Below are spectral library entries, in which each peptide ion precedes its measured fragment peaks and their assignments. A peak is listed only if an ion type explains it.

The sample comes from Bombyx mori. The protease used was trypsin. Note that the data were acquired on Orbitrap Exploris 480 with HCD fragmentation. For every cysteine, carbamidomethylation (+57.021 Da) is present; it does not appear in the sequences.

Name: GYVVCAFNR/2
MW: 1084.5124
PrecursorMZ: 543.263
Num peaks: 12
120.081 19 immonium F
136.076 100 immonium Y
175.119 11 y1
193.097 25 a2
221.092 22 b2
272.135 4 y2-NH3
320.161 7 b3
436.229 3 y3
507.270 7 y4
667.299 23 y5
766.368 23 y6
865.435 9 y7
How sure: 0.99

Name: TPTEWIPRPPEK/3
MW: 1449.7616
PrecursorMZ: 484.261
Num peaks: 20
159.092 50 immonium W
171.113 35 a2
181.097 9 b2-H2O
199.108 22 b2
258.146 5 y2-H2O
300.159 6 b3
310.141 7 internal PTE-H2O
328.150 10 internal PTE
362.211 7 y6^2
417.178 12 internal TEW
450.582 6 y11^3
470.260 11 y4
514.229 8 internal PTEW
609.346 6 y5-NH3
626.842 5 y10^2
705.403 6 y6-H2O
706.397 10 y6-NH3
723.416 100 y6
836.496 16 y7
1022.580 20 y8
How sure: 0.99

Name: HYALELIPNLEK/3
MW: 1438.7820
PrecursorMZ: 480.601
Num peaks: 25
184.109 6 internal PN-CO
200.140 6 internal NL-CO
212.103 48 internal PN
228.136 6 internal NL
243.134 5 internal LE
258.145 7 y2-H2O
273.135 13 a2
276.155 9 y2
300.672 18 y5^2
301.130 35 b2
354.157 13 b3-H2O
372.167 19 b3
389.241 17 y3
454.230 18 internal PNLE
457.258 5 a4
485.252 25 b4
503.283 13 y4
582.324 3 y5-H2O
586.299 9 a5
596.284 6 b5-H2O
600.336 100 y5
614.294 65 b5
699.382 16 a6
713.421 5 y6
727.379 41 b6
How sure: 0.99

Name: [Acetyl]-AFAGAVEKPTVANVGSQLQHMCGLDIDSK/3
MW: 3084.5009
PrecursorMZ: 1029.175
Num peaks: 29
216.135 9 y2-H2O
228.135 6 internal GAV
234.145 60 y2
240.135 14 internal EK-H2O
242.150 11 internal QL
258.145 6 internal EK
261.124 48 b2
311.173 8 internal SQL-H2O
329.184 8 internal SQL
332.161 44 b3
349.173 23 y3
369.214 7 internal PTVA
389.183 100 b4
460.220 79 b5
462.258 18 y4
559.289 22 b6
577.286 13 y5
747.390 10 y7
907.421 15 y8
1135.559 29 y21^2
1175.523 19 y10
1199.600 12 y22^2
1264.134 8 y23^2
1286.567 10 y11-NH3
1298.680 6 b13
1313.642 12 y24^2
1377.685 6 y26^2
1416.669 7 y12
1688.788 14 y15
How sure: 0.99